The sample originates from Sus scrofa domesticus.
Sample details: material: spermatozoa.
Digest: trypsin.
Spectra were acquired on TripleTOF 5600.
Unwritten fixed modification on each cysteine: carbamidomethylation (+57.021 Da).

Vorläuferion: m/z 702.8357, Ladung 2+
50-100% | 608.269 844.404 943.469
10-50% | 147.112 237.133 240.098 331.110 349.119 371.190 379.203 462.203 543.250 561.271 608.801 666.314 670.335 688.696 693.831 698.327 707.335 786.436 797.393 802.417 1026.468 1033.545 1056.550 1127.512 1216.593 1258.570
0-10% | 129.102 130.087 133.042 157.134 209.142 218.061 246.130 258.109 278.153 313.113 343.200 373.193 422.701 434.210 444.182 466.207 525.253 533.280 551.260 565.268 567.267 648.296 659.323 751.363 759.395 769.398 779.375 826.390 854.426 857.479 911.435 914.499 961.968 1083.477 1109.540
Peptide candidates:
* STCLVHVGGDTMK (99%)
Modified residues: only the fixed ones
Formula: C57H97N17O20S2
Error: +2.2 ppm
Cleavages seen: 12 of 12
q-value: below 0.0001
Measured neutral mass: 1403.657 Da
Stretches of unproven order: none
Assignments:
y1-H2O+	129.102
y1-NH3+	130.087
immonium C(cam)	133.042
y1+	147.112
int VH-CO	209.142
int VH	237.133
y2+	278.153
b3-H2O+	331.110
b3+	349.119
int CLV	373.193
y3+	379.203
y8++	422.701
a4+	434.210
b4+	462.203
a5+	533.280
b5-H2O+	543.250
y5+	551.260
b5+	561.271
y6+	608.269
y11++	608.801
y12++	659.323
a6+	670.335
parent-H2O++	693.831
b6+	698.327
y7+	707.335
b7-H2O+	779.375
b7+	797.393
y8-H2O+	826.390
y8+	844.404
b8+	854.426
b9+	911.435
y9+	943.469
b10+	1026.468
y10+	1056.550
b11+	1127.512
y11+	1216.593
b12+	1258.570